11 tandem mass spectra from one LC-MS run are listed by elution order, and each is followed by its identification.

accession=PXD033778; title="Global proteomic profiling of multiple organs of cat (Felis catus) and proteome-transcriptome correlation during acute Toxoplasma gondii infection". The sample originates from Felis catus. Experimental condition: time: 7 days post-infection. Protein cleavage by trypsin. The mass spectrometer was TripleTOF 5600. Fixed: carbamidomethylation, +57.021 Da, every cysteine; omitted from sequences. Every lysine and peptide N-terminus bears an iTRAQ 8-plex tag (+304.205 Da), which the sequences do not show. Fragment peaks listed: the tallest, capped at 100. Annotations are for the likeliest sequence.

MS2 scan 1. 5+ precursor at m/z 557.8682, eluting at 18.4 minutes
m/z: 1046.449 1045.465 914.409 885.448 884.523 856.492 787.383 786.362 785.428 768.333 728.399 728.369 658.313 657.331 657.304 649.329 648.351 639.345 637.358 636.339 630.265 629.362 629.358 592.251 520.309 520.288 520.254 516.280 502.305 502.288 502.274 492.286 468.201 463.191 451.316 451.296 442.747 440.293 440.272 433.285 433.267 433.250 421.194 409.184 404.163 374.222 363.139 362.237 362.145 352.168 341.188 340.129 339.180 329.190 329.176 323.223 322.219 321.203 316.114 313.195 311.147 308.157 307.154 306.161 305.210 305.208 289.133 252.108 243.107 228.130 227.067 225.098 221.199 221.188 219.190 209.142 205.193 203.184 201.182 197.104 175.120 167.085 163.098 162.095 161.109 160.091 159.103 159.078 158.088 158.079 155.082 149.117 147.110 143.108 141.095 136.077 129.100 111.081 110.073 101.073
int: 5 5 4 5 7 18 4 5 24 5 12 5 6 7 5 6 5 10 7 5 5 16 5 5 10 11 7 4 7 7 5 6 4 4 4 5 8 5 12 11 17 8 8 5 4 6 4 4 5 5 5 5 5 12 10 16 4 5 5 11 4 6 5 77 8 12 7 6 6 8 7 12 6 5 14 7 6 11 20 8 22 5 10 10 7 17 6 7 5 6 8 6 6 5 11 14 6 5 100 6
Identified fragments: 175.12 [y1], 306.16 [y2], 421.19 [y3], 520.25 [y4], 657.30 [y5], 786.36 [y6], 914.41 [y7], 1045.47 [y8], 433.27 [b1], 520.31 [b2], 329.19 [b3++], 728.40 [b4], 785.43 [b5], 442.75 [b6++], 492.29 [b7++], 289.13 [y2-NH3], 404.16 [y3-NH3], 768.33 [y6-H2O], 502.29 [b2-H2O], 639.35 [b3-H2O], 629.36 [a3], 197.10 [internal SH-CO], 225.10 [internal SH], 252.11 [internal HN], 101.07 [imm. Q], 110.07 [imm. H], 136.08 [imm. Y]
Candidate peptides:
1) QSHAGVVQYSHNQMQEHVDMR (99%)

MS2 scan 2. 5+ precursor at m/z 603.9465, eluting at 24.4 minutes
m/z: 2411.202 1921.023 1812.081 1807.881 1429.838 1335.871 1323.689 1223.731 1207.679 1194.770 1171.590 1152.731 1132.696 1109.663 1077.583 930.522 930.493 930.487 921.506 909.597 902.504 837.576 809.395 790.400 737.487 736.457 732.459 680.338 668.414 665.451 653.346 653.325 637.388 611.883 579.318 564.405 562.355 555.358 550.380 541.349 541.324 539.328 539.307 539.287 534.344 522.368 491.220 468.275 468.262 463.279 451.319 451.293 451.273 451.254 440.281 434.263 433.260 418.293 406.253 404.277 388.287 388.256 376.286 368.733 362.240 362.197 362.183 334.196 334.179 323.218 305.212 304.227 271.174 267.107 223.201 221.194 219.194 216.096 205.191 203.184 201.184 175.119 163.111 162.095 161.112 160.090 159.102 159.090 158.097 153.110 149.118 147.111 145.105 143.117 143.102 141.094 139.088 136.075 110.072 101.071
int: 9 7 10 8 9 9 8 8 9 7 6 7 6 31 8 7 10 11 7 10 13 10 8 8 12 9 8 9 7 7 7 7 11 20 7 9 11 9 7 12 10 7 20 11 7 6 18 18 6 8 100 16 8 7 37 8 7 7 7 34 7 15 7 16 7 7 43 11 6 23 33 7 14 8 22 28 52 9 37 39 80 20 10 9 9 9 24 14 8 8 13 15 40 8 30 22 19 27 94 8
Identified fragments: 451.32 [y1], 564.41 [y2], 665.45 [y3], 909.60 [b3], 1109.66 [b5], 611.88 [b6++], 1335.87 [b7], 668.41 [b7++], 732.46 [b8++], 388.26 [y4-H2O++], 101.07 [imm. Q], 305.21 [cleaved tag]
Candidate peptides:
1) KTAAELLQSQGSQAGGSQTLK (90%)

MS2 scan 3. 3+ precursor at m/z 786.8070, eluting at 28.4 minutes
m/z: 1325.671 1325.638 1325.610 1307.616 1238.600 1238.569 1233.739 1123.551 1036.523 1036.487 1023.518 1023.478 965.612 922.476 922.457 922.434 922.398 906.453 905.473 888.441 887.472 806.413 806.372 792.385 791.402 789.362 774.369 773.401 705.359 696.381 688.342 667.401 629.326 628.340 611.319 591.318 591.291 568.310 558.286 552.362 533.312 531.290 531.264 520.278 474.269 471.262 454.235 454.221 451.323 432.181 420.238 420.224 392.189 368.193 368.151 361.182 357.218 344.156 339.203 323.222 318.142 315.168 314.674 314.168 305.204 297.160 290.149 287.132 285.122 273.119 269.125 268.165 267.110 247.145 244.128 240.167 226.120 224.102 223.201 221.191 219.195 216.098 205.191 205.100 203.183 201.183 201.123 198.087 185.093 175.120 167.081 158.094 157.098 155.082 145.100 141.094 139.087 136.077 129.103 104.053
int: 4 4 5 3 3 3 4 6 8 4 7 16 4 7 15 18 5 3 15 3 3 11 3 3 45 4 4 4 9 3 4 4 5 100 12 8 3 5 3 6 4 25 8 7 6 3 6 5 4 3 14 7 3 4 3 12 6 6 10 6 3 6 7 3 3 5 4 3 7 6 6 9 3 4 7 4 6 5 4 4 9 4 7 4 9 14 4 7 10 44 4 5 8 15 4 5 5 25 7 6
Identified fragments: 451.32 [y1], 552.36 [y2], 667.40 [y3], 420.24 [b1], 965.61 [b3], 1233.74 [b6]
Candidate peptides:
1) DLKPGNVFLVDTK (90%)

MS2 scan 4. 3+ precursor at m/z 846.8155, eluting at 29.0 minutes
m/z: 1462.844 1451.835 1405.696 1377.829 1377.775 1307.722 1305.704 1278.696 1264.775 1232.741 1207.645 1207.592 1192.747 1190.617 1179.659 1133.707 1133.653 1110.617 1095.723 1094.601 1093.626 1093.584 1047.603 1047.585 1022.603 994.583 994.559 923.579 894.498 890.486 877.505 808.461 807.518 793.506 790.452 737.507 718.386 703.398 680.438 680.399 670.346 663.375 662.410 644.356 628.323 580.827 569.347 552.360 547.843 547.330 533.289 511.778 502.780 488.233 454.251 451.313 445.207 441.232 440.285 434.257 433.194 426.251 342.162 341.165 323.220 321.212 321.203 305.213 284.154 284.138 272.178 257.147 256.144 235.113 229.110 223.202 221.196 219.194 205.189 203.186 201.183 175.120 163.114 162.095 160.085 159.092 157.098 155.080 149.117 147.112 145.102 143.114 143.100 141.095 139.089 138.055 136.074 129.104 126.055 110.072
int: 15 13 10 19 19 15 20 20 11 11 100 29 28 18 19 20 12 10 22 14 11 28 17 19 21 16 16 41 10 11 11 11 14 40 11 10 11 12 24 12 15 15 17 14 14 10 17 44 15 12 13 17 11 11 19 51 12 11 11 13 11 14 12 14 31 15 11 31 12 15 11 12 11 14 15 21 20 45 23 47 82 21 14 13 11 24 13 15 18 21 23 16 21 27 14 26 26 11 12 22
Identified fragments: 451.31 [y1], 552.36 [y2], 680.44 [y3], 793.51 [y4], 1133.65 [y7], 1232.74 [y8], 894.50 [b5], 511.78 [b6++], 1093.63 [b7], 1207.65 [b8], 703.40 [b10++], 662.41 [y3-H2O], 790.45 [b4-NH3], 502.78 [b6-H2O++], 1190.62 [b8-NH3], 159.09 [imm. W], 305.21 [cleaved tag]
Candidate peptides:
1) RQFASQANVVGPWIQTK (99%)

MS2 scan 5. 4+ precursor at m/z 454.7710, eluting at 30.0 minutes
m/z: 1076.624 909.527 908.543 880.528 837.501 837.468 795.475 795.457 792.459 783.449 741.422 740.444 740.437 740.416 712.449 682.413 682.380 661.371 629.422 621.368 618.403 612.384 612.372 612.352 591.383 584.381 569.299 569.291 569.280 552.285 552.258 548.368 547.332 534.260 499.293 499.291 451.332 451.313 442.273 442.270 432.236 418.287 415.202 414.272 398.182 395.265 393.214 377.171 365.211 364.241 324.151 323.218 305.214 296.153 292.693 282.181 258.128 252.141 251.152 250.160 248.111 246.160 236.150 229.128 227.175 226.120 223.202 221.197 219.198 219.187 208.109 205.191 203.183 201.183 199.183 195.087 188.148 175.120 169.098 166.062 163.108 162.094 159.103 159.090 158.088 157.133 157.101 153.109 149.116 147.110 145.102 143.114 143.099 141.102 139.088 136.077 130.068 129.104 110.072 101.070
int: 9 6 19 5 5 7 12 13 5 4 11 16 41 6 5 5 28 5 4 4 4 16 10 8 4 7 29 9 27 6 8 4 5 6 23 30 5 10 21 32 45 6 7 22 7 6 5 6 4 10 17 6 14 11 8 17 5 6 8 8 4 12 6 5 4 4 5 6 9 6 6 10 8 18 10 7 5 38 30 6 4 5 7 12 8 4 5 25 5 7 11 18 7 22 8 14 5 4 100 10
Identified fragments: 175.12 [y1], 246.16 [y2], 432.24 [y3], 569.29 [y4], 682.38 [y5], 795.46 [y6], 1076.62 [y9], 442.27 [b1], 499.29 [b2], 612.37 [b3], 740.44 [b4], 837.50 [b5], 908.54 [b6], 229.13 [y2-NH3], 415.20 [y3-NH3], 208.11 [y3-NH3++], 552.26 [y4-NH3], 414.27 [a1], 584.38 [a3], 880.53 [a6], 282.18 [internal PAL], 395.27 [internal PALL], 101.07 [imm. Q], 110.07 [imm. H], 159.09 [imm. W], 305.21 [cleaved tag]
Candidate peptides:
1) HGLQPALLIHWAR (99%)

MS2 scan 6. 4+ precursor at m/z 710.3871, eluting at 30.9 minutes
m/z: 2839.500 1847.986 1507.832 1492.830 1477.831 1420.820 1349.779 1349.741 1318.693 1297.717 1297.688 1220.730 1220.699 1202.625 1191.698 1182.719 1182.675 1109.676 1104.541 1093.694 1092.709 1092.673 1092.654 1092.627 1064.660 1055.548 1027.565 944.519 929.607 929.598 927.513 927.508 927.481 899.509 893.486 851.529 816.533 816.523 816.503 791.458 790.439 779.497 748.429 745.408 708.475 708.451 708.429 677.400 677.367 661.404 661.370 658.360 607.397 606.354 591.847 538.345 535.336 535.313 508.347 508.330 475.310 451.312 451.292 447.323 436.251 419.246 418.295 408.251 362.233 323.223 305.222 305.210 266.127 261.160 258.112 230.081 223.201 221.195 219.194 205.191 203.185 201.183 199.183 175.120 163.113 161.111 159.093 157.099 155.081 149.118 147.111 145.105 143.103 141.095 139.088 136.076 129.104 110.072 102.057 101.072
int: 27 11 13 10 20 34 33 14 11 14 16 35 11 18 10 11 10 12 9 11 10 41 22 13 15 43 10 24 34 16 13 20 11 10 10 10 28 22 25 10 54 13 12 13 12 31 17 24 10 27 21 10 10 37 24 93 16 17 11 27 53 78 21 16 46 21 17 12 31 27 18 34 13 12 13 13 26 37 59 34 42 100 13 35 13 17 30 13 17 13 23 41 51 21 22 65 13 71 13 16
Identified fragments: 175.12 [y1], 419.25 [y3], 851.53 [y4], 1182.68 [y7], 591.85 [y7++], 362.23 [b1], 475.31 [b2], 661.40 [b3], 790.44 [b4], 927.51 [b5], 1055.55 [b6], 1202.63 [b7], 658.36 [b8++], 1297.69 [b8-H2O], 447.32 [a2], 899.51 [a5], 1027.57 [a6], 101.07 [imm. Q], 110.07 [imm. H], 159.09 [imm. W]
Candidate peptides:
1) GIWEHQFLVQNTTEKPFR (90%)

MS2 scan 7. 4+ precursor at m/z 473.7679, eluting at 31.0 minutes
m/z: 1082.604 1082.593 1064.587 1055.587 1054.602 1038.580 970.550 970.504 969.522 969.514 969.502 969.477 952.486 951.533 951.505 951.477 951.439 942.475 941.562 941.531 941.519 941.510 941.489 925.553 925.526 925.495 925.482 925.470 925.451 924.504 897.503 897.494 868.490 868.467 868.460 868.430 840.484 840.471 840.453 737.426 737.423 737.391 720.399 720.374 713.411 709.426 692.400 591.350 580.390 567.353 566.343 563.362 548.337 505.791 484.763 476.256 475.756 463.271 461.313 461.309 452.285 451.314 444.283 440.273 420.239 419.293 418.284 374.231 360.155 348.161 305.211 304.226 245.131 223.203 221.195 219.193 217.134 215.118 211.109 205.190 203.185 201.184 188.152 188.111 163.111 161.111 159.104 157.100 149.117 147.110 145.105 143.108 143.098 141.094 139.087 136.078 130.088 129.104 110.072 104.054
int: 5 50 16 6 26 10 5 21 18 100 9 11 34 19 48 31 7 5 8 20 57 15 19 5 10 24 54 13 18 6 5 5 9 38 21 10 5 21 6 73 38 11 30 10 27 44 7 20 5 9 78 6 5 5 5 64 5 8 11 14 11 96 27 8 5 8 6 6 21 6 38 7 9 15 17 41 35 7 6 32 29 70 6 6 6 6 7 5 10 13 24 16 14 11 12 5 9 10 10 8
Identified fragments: 451.31 [y1], 566.34 [y2], 713.41 [y3], 461.31 [b1], 737.43 [b3], 868.47 [b4], 969.51 [b5], 1082.59 [b6], 548.34 [y2-H2O], 591.35 [b2-NH3], 720.40 [b3-NH3], 951.51 [b5-H2O], 952.49 [b5-NH3], 476.26 [b5-H2O++], 1064.59 [b6-H2O], 580.39 [a2], 709.43 [a3], 840.47 [a4], 941.52 [a5], 1054.60 [a6], 360.16 [internal PFD], 104.05 [imm. M], 305.21 [cleaved tag]
Candidate peptides:
1) RFEMTLPFDK (99%)

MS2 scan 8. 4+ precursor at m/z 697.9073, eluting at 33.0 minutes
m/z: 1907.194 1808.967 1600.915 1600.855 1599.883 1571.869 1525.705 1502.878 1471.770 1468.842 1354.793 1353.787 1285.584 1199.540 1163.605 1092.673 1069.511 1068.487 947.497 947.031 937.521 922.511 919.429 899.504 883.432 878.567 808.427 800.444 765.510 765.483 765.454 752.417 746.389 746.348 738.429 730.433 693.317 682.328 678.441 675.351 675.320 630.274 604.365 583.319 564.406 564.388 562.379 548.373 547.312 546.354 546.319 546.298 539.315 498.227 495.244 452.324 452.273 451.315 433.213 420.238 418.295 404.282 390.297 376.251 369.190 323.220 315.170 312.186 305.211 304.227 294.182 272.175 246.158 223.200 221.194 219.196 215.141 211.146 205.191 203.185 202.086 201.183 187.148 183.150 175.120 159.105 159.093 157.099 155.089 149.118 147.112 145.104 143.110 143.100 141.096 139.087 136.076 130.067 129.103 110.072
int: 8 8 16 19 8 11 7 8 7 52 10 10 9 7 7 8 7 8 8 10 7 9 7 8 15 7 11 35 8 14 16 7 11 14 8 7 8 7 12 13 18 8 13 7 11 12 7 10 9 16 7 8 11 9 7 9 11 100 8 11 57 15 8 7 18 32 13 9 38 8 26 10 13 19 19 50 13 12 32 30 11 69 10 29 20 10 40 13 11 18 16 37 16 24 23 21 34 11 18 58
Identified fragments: 451.32 [y1], 564.41 [y2], 678.44 [y3], 765.48 [y4], 878.57 [y5], 1092.67 [y7], 418.30 [b1], 546.35 [b2], 604.37 [b6++], 1354.79 [b7], 1468.84 [b8], 1599.88 [b9], 800.44 [b9++], 947.03 [b12-H2O++], 390.30 [a1], 305.21 [cleaved tag]
Candidate peptides:
1) LQGGKDFNMPLTISNLK (99%)

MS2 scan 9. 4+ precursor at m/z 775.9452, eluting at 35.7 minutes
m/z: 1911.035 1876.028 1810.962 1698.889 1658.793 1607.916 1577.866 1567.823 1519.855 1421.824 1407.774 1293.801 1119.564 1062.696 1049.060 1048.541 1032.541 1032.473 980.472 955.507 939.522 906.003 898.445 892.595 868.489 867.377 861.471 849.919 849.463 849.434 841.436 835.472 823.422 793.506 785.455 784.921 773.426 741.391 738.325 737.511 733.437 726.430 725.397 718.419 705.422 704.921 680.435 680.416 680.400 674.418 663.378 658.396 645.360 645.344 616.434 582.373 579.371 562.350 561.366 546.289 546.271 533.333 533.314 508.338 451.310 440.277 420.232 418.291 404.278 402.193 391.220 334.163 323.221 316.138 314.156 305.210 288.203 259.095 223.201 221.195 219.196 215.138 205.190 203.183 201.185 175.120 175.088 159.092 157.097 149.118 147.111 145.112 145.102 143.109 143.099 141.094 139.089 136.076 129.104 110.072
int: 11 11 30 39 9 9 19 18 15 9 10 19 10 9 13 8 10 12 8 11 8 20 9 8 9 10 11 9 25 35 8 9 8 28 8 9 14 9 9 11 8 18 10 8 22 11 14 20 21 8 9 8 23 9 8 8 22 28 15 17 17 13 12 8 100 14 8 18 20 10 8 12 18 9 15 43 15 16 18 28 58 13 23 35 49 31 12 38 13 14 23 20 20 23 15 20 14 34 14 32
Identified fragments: 451.31 [y1], 579.37 [y2], 680.42 [y3], 793.51 [y4], 1062.70 [y7], 737.51 [b1], 1293.80 [b7], 704.92 [b8++], 784.92 [b9++], 849.46 [b10++], 1810.96 [b11], 906.00 [b11++], 1048.54 [b14++], 561.37 [y2-H2O], 562.35 [y2-NH3], 305.21 [cleaved tag]
Candidate peptides:
1) KLGGTIDDCELVEGLVLTQK (99%)

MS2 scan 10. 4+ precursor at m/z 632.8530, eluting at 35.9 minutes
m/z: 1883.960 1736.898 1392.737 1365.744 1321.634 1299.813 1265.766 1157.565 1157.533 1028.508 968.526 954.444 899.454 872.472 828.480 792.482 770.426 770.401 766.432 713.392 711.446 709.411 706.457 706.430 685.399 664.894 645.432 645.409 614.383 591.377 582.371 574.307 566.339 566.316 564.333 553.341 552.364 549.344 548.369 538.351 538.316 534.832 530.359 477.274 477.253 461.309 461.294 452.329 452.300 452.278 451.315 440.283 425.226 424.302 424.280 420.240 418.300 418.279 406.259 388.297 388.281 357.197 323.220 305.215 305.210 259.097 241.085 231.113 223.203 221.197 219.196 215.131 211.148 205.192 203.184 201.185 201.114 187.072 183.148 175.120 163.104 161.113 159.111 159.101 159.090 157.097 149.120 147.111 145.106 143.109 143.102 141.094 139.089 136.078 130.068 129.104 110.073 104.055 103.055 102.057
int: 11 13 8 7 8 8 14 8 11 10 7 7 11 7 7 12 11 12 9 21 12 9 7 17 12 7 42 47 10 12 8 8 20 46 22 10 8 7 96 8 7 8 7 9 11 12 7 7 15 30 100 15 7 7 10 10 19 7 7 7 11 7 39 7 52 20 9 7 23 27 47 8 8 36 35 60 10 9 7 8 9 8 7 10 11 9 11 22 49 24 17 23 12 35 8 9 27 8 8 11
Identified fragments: 451.32 [y1], 548.37 [y2], 645.43 [y3], 323.22 [y3++], 792.48 [y4], 452.28 [b1], 566.32 [b2], 713.39 [b3], 770.43 [b4], 899.45 [b5], 1028.51 [b6], 1157.53 [b7], 1736.90 [b9], 1883.96 [b10], 530.36 [y2-H2O], 424.28 [a1], 685.40 [a3], 709.41 [internal EFK], 305.21 [cleaved tag]
Candidate peptides:
1) FNFGEEEFKFPPK (99%)

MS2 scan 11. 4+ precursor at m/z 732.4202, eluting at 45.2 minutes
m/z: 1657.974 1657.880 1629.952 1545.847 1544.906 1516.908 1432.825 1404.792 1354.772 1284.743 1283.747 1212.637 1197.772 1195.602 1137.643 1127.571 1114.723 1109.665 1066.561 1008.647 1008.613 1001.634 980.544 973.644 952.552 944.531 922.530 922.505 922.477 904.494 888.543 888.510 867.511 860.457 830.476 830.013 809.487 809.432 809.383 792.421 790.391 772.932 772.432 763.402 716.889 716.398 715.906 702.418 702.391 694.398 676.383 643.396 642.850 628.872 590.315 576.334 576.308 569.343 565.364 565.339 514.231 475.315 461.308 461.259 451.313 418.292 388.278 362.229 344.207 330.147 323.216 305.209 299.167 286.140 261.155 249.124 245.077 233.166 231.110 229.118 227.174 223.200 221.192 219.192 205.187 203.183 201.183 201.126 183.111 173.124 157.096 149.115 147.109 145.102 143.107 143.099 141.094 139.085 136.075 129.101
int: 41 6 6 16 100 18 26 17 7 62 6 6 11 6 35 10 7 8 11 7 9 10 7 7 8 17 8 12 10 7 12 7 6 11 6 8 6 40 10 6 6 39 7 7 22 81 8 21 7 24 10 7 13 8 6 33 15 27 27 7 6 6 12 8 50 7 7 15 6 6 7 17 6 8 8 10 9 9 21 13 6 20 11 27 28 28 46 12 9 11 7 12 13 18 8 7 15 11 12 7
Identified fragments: 451.31 [y1], 565.36 [y2], 694.40 [y3], 809.43 [y4], 922.51 [y5], 362.23 [b1], 461.31 [b2], 576.33 [b3], 1008.61 [b4], 569.34 [b5++], 1284.74 [b6], 716.40 [b7++], 1544.91 [b8], 1657.97 [b9], 676.38 [y3-H2O], 904.49 [y5-H2O], 944.53 [b11-H2O++], 1516.91 [a8]
Candidate peptides:
1) GVDKEFFLLFTVLDENK (99%)